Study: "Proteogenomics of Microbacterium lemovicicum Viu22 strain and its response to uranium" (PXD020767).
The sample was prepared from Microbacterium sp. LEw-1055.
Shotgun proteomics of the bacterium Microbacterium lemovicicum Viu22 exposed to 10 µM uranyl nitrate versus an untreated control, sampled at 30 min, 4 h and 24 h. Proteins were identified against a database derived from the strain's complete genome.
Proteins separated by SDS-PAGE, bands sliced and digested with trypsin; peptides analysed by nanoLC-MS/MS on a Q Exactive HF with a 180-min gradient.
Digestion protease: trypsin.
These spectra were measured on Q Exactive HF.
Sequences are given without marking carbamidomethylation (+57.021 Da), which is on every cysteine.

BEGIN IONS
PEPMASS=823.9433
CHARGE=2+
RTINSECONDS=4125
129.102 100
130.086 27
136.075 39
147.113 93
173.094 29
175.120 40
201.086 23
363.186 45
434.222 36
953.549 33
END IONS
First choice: VLRAEEAIAM[Oxidation]IASEK
Posterior probability: 90%
Competing matches: none
Formula: C70H123N19O24S; Monoisotopic mass: 1645.8709 Da; Explained intensity: 83%; Residues the ladder does not order: V1-A9, M10-I11, S13-E14
Matched peaks:
mz,ion
129.102,y1-H2O+
130.086,y1-NH3+
147.113,y1+
173.094,int(AE-CO)
201.086,int(AE)
363.186,y3+
434.222,y4+
953.549,b9+